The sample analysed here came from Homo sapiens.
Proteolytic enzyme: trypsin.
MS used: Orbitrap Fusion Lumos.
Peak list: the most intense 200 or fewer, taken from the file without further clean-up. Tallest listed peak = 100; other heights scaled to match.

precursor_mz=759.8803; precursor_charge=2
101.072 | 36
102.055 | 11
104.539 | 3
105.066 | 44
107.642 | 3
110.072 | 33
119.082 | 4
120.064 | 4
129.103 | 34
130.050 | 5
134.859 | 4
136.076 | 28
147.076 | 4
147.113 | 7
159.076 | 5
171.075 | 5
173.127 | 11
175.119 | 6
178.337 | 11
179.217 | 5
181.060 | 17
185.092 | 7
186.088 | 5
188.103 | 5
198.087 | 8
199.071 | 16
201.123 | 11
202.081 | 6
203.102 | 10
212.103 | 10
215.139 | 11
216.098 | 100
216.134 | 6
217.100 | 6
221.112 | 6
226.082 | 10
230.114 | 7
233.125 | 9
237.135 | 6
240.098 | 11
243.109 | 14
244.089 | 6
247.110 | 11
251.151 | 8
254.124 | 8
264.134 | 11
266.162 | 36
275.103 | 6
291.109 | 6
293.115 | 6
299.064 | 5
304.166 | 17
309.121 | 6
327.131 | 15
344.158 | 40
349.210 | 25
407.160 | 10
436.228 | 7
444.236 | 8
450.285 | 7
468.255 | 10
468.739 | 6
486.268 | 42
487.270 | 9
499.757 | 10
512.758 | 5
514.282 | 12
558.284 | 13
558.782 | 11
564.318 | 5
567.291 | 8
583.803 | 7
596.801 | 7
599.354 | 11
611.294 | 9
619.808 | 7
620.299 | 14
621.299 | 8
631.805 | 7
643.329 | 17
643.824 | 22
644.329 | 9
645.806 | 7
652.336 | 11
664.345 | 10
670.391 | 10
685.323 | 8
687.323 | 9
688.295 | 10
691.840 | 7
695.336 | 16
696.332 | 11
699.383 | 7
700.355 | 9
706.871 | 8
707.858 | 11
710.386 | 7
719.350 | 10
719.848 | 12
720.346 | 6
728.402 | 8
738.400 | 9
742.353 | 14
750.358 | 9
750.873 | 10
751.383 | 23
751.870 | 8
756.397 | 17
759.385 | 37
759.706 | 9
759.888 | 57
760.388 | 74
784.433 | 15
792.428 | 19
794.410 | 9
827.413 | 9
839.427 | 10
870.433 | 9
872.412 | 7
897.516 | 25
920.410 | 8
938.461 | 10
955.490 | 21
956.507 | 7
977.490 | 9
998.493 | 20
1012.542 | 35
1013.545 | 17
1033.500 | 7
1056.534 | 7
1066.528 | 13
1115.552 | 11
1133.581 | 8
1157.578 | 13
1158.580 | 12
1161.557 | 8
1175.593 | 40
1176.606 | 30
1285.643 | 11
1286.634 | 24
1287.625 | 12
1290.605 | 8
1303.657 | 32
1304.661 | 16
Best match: SQQYDLNALHKTT [99%]
Elemental formula: C65H103N19O23
Calculated mass: 1517.7474 Da
Mass error: -0.9 ppm
Matched intensity: 50%
From protein: Semenogelin-1 (SEMG1, P04279)
Location: 82-94
Organism: Homo sapiens
Cleavage: one end was not made by the enzyme
Fragment assignments: y1 120.064, y2 221.112, y3 349.210, y4 486.268, y5 599.354, y6 670.391, y7 784.433, y8 897.516, y9 1012.542, y10 1175.593, y11 1303.657, y11 2+ 652.336, b2 216.098, b3 344.158, b8 920.410, b9 1033.500, b12 2+ 700.355, y1-H2O 102.055, y2-H2O 203.102, y4-H2O 468.255, y11-H2O 1285.643, y11-NH3 1286.634, y11-H2O 2+ 643.329, y11-NH3 2+ 643.824, y12-NH3 2+ 707.858, b2-H2O 198.087, b2-NH3 199.071, b3-NH3 327.131, b12-NH3 2+ 691.840, a2 188.103, p-H2O 2+ 750.873, p 2+ 759.888, int(NA) 186.088, int(LH) 251.151, int(HK) 266.162, int(QYD) 407.160, int(NALH) 436.228, int(ALHK) 450.285, imm. Q 101.072, imm. H 110.072, imm. Y 136.076, b2 13C 217.100, y4 13C 487.270, y11-NH3 2+ 13C 644.329, p 2+ 13C 760.388, y9 13C 1013.545, y10 13C 1176.606, y11 13C 1304.661